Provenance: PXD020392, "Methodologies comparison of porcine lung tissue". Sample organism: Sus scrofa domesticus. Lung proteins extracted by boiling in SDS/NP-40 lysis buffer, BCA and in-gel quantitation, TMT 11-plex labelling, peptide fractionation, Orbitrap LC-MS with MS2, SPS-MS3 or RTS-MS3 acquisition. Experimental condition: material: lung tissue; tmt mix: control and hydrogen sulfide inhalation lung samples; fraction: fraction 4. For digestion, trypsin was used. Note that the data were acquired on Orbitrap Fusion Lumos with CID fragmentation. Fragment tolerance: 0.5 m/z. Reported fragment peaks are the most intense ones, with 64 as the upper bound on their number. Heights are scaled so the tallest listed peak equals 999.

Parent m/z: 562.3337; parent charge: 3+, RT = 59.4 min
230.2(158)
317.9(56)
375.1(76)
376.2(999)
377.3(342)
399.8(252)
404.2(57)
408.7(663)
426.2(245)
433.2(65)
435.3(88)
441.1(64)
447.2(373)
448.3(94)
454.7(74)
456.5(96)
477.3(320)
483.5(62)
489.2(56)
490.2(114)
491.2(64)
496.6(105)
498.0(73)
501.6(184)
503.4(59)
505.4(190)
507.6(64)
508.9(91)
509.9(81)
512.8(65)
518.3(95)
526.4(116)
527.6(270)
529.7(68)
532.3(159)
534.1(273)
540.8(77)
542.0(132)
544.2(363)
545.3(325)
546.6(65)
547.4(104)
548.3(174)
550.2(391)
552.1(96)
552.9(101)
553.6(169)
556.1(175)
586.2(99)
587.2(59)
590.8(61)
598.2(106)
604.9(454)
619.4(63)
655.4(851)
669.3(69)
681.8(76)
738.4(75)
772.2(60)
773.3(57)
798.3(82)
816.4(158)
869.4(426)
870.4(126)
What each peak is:
ion	m/z
y1	376.2
b10^2	655.4
y5^2	408.7
b9^2	604.9
b6	869.4
y1 iso1	377.3
y2	477.3
b6-H2O^2	426.2
b8^2	548.3
y5	816.4
b6 iso1	870.4
y7^2	508.9
b6^2	435.3
b5-H2O	738.4
b4	669.3
Peptide candidates:
1) (+229.16)-NEPVSLPELTK(+229.16) (0.99)
Share of listed intensity explained: 45% | Bonds covered: 5 of 10 | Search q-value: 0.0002 | Neutral mass: 1683.979 Da | Residues whose order the peaks leave open: N1-V4, S5-L6, P7-E8